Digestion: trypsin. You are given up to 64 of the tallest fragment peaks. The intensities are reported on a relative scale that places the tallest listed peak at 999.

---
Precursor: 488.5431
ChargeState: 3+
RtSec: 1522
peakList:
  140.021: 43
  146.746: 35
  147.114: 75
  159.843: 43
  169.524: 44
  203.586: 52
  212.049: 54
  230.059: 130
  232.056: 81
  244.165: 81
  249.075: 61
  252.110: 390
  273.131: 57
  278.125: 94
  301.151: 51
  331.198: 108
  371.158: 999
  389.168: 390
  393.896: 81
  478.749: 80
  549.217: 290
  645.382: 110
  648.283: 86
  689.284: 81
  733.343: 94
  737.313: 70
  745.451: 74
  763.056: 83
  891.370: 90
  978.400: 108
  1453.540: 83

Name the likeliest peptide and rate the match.
HNHPSNEVKGDDD
Confidence: 0.99

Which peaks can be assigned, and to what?
- 371.158: b3-H2O
- 389.168: b3
- 252.110: b2
- 549.217: y5
- 978.400: y9
- 278.125: b5-H2O++
- 891.370: y8
- 648.283: y6
- 249.075: y2
- 301.151: internal KGD